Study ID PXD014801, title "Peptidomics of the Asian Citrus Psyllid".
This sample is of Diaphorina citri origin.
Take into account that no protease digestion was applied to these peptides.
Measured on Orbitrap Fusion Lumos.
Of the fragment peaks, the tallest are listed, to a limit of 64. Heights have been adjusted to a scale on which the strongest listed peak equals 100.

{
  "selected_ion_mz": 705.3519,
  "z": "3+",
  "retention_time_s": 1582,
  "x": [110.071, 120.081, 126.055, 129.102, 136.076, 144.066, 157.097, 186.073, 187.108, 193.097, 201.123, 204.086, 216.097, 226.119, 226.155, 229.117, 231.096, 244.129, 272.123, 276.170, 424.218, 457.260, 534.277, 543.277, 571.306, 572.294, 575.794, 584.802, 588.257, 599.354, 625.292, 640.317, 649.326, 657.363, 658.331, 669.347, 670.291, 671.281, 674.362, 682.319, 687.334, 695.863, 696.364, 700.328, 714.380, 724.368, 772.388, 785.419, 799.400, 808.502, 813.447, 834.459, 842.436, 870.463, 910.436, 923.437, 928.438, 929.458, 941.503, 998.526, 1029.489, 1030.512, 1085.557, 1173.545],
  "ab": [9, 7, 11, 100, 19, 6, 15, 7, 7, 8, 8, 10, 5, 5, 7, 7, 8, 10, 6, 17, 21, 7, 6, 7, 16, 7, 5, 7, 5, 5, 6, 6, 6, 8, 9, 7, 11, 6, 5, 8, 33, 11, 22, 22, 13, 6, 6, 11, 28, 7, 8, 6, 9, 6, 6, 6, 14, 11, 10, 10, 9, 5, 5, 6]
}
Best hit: GVDKKADVGAGSTEVEFKGYG, probability 0.99
Modifications: none | Formula: C92H144N24O33 | Mass error: +0.5 ppm | Share of listed intensity explained: 63% | Bond coverage: 14 of 20 | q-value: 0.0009 | Protein: 40S ribosomal protein S10-like (LOC103519819, Q0PXY1) | Species: Diaphorina citri | Observed mass: 2113.034 Da
Labelled peaks: a2 129.102, y7 799.400, y6 700.328, b7-H2O 696.364, y4 424.218, imm. Y 136.076, internal FK 276.170, b2 157.097, y8 928.438, b7 714.380, b19-H2O(2+) 929.458, b10 941.503, a3 244.129, b11 998.526, b14(2+) 658.331, y9 1029.489, b8 813.447, internal TE 231.096, internal EV-CO 201.123, y6-H2O 682.319, b12(2+) 543.277, internal EV 229.117, imm. F 120.081, b13-H2O(2+) 584.802, b9 870.463, y11 1173.545, b12-H2O(2+) 534.277, b3 272.123, b16(2+) 772.388, b14-H2O(2+) 649.326, y8-H2O 910.436, internal AGS 216.097, b12 1085.557, b6 599.354